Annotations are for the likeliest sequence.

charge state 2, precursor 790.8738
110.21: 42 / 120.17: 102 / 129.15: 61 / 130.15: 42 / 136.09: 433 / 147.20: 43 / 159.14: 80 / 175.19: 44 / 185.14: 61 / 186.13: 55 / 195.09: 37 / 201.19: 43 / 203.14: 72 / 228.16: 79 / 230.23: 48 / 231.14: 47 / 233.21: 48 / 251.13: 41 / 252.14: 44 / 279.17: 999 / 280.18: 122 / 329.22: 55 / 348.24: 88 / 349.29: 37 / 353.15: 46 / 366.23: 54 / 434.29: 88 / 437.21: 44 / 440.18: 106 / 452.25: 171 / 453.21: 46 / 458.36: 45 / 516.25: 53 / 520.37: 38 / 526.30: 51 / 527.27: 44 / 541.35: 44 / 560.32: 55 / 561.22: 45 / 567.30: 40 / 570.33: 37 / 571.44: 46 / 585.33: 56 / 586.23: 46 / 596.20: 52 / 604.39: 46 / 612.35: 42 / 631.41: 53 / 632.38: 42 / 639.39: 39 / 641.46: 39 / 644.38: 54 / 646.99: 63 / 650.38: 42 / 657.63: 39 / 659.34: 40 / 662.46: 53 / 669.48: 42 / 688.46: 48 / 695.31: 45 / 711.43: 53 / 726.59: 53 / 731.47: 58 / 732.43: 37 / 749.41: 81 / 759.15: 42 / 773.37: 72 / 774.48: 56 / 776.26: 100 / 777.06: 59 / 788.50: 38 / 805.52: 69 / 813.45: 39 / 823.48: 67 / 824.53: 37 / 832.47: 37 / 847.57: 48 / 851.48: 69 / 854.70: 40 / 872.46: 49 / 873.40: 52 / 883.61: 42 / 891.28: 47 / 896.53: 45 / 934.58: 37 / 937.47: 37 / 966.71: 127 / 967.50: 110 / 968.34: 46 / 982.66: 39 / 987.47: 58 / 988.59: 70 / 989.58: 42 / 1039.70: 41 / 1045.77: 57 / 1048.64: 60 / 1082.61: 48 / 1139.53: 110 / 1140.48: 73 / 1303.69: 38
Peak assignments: imm F = 120.17, imm Y = 136.09, b2 = 252.14, y2 = 279.17, b3 = 353.15, b4-H2O = 434.29, b4 = 452.25, b4 iso1 = 453.21, y5-H2O = 596.20, b6-H2O = 644.38, b6 = 662.46, b7-H2O = 731.47, b7 = 749.41, b8 = 896.53, b10 = 1082.61, b11 = 1139.53, b11 iso1 = 1140.48
Rank 1: HNTVPLSFADGYPY
Certainty: 0.99
Elemental formula: C74H101N17O22
Monoisotopic mass: 1579.7307 Da
Backbone bonds with an ion: 9 of 13
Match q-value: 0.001
Neutral mass: 1579.733 Da
Termini: one end was not made by the enzyme
Order not shown by the fragments: H1-N2, P5-L6, A9-D10, P13-Y14

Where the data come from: The digest was prepared with trypsin. Run on Orbitrap Fusion, fragmented with HCD. Fragments were measured at unit resolution, so match them within 0.5 m/z.